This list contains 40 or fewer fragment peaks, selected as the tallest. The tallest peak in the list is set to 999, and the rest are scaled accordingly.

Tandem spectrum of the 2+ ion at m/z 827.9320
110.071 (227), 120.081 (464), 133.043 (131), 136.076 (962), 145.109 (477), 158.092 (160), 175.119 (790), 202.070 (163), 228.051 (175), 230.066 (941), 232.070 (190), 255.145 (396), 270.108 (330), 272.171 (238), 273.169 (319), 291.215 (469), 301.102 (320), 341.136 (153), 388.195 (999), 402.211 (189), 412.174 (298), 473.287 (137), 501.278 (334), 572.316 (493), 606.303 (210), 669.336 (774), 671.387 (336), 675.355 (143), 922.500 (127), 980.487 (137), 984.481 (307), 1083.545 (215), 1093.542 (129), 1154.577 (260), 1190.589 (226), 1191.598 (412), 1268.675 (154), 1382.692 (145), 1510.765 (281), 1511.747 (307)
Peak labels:
- 175.119: y1
- 272.171: y2
- 669.336: y5
- 984.481: y8
- 1083.545: y9
- 1154.577: y10
- 1382.692: y12
- 273.169: b1
- 388.195: b2
- 501.278: b3
- 572.316: b4
- 671.387: b5
- 158.092: y1-17
- 255.145: y2-17
- 402.211: y3-17
- 473.287: a3
- 120.081: immonium F
- 136.076: immonium Y
- 145.109: whole tag
Match: [iTRAQ4plex]-QDIAVISDSYFPR, 0.99
PTMs: an iTRAQ 4-plex tag on the N-terminus | Formula: C72[13C]3H115N18[15N]O23 | Precursor mass error: +0.6 ppm | Intensity explained: 59% | Bonds covered: 8 of 12 | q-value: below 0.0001 | Taxon: Mus musculus | Residues whose order the peaks leave open: I6-D8, S9-F11

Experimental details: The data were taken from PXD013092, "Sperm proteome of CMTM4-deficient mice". Organism(s): Mus musculus. The protease used was trypsin. MS used: Q Exactive.